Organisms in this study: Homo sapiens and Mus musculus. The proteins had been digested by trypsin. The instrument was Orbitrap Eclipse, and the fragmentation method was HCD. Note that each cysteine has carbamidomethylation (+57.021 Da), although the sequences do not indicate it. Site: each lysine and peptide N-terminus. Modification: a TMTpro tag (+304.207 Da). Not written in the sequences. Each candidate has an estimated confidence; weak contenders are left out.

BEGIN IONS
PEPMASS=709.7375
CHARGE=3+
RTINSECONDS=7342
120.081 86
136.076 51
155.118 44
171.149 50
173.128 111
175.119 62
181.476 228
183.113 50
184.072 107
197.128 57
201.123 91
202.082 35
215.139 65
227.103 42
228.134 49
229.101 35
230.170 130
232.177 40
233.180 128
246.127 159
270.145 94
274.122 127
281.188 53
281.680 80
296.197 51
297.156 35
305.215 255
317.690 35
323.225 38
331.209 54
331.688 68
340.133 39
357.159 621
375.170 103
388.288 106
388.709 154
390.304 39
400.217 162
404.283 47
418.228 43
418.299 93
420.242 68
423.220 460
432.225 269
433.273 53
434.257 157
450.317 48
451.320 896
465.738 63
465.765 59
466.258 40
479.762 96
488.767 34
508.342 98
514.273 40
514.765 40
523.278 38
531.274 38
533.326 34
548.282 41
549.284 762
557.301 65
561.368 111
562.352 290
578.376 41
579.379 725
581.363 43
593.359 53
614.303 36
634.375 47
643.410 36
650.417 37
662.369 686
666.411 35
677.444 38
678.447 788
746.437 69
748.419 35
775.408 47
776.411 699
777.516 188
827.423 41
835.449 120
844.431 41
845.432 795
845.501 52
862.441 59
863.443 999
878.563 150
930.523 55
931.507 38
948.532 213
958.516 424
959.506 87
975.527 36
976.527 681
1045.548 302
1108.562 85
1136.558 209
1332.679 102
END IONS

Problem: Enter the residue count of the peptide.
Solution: 13 amino acid residues.

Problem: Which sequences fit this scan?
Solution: EDINSLCLTVVQK
Match confidence: secure

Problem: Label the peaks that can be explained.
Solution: SL-CO internal (173.13); SL-H2O internal (183.11); NS-H2O internal (184.07); LT-H2O internal (197.13); SL internal (201.12); NS internal (202.08); LT internal (215.14); IN internal (228.13); LC-CO internal (246.13); LC internal (274.12); y2-NH3(2+) (281.68); intact tag (305.22); CLT-H2O internal (357.16); CLT internal (375.17); b1 (434.26); y1 (451.32); b2-H2O (531.27); b2 (549.28); y2-H2O (561.37); y2-NH3 (562.35); y2 (579.38); a3 (634.38); b3 (662.37); y3 (678.45); a4 (748.42); b4 (776.41); y4 (777.52); a5 (835.45); b5-H2O (845.43); b5 (863.44); y5 (878.56); a6 (948.53); b6-H2O (958.52); b6-NH3 (959.51); b6 (976.53); a7 (1108.56); b7 (1136.56); b9-H2O (1332.68)

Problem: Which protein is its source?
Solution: Hydroxymethylglutaryl-CoA synthase, cytoplasmic (Hmgcs1, Q8JZK9, Mus musculus), residues 63 to 75.